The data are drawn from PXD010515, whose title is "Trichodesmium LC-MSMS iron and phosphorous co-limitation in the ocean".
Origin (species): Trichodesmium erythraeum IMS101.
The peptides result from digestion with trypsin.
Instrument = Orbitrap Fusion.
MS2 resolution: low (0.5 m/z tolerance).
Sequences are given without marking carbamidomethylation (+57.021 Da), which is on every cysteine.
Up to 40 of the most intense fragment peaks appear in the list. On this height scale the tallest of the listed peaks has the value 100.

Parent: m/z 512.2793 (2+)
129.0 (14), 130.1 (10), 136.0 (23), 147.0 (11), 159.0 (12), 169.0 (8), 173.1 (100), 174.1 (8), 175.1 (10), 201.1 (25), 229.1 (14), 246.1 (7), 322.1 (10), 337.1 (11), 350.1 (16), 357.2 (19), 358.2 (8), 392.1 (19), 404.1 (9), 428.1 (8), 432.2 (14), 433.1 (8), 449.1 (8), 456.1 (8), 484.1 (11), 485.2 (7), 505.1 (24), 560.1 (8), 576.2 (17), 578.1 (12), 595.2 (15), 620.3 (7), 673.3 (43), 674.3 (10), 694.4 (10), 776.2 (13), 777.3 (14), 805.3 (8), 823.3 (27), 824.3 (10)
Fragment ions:
ion	m/z
y1-18	129.0
imm(Y)	136.0
y1	147.0
imm(W)	159.0
a2	173.1
b2	201.1
y2-17	229.1
y2	246.1
y3	432.2
y4	595.2
y5	694.4
y6-18	805.3
y6	823.3
y6 isotope	824.3
Best match: TVEVYWVK - 0.99
Theoretical neutral mass: 1022.5437 Da | Error: +0.4 ppm | Intensity explained: 47% | Cleavages seen: 6 of 7 | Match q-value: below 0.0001 | Species: Trichodesmium erythraeum | Precursor neutral mass: 1022.544 Da | Order not shown by the fragments: T1-V2